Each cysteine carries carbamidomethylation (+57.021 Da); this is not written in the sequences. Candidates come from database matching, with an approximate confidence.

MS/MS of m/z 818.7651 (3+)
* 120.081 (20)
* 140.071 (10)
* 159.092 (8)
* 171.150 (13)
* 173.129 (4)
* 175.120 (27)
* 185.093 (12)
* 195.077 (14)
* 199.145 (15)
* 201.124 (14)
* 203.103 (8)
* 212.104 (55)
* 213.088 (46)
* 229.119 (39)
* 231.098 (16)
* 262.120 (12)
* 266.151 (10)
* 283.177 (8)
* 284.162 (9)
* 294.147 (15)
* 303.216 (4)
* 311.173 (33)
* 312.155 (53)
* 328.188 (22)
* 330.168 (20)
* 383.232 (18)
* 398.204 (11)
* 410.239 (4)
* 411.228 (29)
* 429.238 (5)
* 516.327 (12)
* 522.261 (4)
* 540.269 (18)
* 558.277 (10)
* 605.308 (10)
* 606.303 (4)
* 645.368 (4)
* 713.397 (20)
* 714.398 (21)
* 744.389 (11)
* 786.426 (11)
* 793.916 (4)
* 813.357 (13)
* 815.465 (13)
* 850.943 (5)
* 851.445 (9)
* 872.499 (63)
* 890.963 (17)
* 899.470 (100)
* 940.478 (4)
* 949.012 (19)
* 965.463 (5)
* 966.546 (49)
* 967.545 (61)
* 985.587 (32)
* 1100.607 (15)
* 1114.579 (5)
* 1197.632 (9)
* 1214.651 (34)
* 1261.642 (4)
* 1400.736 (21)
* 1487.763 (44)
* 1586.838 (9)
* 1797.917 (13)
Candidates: {"ETVVEVPNVSWNDIGGLENVKR": 0.99}
Mods: none | Formula: C107H172N30O36 | Theoretical neutral mass: 2453.2551 Da | Precursor error: +7.5 ppm | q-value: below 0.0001 | Neutral mass: 2453.273 Da | Order not shown by the fragments: E1-T2, G16-L17, N19-V20
Identified fragments: 159.092 immonium W | 171.150 int(VV-CO) | 173.129 int(TV-CO) | 175.120 y1 | 199.145 int(VV) | 201.124 int(TV) | 203.103 a2 | 212.104 int(PN) | 213.088 b2-H2O | 229.119 int(VE) | 231.098 b2 | 303.216 y2 | 311.173 int(VPN) | 312.155 b3-H2O | 328.188 int(VVE) | 330.168 b3 | 398.204 int(PNVS) | 410.239 int(VPNV) | 411.228 b4-H2O | 429.238 b4 | 516.327 y4 | 540.269 b5-H2O | 558.277 b5 | 645.368 y5 | 744.389 y13^2 | 793.916 y14^2 | 815.465 y7 | 850.943 y15^2 | 851.445 y15^2+i | 872.499 y8 | 890.963 y16-NH3^2 | 899.470 y16^2 | 940.478 y17-NH3^2 | 949.012 y17^2 | 985.587 y9 | 1100.607 y10 | 1197.632 y11-NH3 | 1214.651 y11 | 1400.736 y12 | 1487.763 y13 | 1586.838 y14 | 1797.917 y16

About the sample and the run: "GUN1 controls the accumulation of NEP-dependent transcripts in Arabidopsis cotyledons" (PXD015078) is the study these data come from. Material from Arabidopsis thaliana was analysed. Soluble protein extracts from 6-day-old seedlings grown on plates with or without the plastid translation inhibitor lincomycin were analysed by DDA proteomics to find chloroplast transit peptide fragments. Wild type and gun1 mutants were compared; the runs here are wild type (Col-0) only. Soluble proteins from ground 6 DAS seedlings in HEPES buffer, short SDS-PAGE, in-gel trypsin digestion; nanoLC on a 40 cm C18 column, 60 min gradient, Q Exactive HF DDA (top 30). Experimental condition: strain: Col-0; genotype: wild type; material: seedlings (cotyledons); treatment: lincomycin; time: 6 days after sowing; extract: soluble protein fraction. The peptides come from proteins digested with trypsin.